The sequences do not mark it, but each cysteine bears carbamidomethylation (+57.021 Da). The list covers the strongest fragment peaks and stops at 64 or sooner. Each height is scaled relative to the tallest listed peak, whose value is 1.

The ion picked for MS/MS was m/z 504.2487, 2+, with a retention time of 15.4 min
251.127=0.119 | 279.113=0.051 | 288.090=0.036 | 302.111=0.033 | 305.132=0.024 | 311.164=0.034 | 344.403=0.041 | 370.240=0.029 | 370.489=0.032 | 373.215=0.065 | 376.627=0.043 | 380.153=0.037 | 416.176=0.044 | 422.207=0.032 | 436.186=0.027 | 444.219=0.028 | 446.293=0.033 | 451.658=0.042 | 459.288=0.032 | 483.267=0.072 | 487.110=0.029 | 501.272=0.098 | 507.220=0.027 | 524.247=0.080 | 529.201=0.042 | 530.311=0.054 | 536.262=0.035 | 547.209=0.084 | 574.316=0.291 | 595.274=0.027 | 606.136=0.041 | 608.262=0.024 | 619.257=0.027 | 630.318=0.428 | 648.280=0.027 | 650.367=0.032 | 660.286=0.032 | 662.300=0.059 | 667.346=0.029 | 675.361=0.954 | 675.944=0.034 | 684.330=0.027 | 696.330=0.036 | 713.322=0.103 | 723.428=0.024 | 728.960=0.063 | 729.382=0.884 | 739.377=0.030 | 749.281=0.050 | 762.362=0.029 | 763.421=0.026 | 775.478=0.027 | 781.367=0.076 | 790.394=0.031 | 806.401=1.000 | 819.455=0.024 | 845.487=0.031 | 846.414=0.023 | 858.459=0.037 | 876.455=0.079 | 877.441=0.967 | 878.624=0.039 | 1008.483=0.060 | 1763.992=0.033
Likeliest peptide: MFVEQPTR (99%)
Modifications: none
Calculated mass: 1006.4906 Da
Error: -7.7 ppm
Intensity explained: 24%
Bonds covered: 5 of 7
From protein: Signal recognition particle 54 kDa protein (PDIGIT_LOCUS3102, A0A9W4U612)
Taxon: Periconia digitata
Residues whose order the peaks leave open: P6-R8
Peak identities:
251.127=0.119 "?" | 279.113=0.051 "b2" | 288.090=0.036 "?" | 302.111=0.033 "?" | 305.132=0.024 "?" | 311.164=0.034 "?" | 344.403=0.041 "?" | 370.240=0.029 "?" | 370.489=0.032 "?" | 373.215=0.065 "y3" | 376.627=0.043 "?" | 380.153=0.037 "?" | 416.176=0.044 "?" | 422.207=0.032 "?" | 436.186=0.027 "?" | 444.219=0.028 "?" | 446.293=0.033 "?" | 451.658=0.042 "?" | 459.288=0.032 "?" | 483.267=0.072 "y4-H2O" | 487.110=0.029 "?" | 501.272=0.098 "y4" | 507.220=0.027 "b4" | 524.247=0.080 "?" | 529.201=0.042 "?" | 530.311=0.054 "?" | 536.262=0.035 "?" | 547.209=0.084 "?" | 574.316=0.291 "?" | 595.274=0.027 "?" | 606.136=0.041 "?" | 608.262=0.024 "?" | 619.257=0.027 "?" | 630.318=0.428 "y5" | 648.280=0.027 "?" | 650.367=0.032 "?" | 660.286=0.032 "?" | 662.300=0.059 "?" | 667.346=0.029 "?" | 675.361=0.954 "?" | 675.944=0.034 "?" | 684.330=0.027 "?" | 696.330=0.036 "?" | 713.322=0.103 "?" | 723.428=0.024 "?" | 728.960=0.063 "?" | 729.382=0.884 "y6" | 739.377=0.030 "?" | 749.281=0.050 "?" | 762.362=0.029 "?" | 763.421=0.026 "?" | 775.478=0.027 "?" | 781.367=0.076 "?" | 790.394=0.031 "?" | 806.401=1.000 "?" | 819.455=0.024 "?" | 845.487=0.031 "?" | 846.414=0.023 "?" | 858.459=0.037 "?" | 876.455=0.079 "y7" | 877.441=0.967 "?" | 878.624=0.039 "?" | 1008.483=0.060 "?" | 1763.992=0.033 "?"

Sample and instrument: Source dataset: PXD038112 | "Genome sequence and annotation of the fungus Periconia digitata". Origin (species): Periconia digitata. Sample conditions: strain: Y3 (CNCM I-4278); material: mycelium. Cleaved with trypsin. The instrument in this experiment was timsTOF Pro.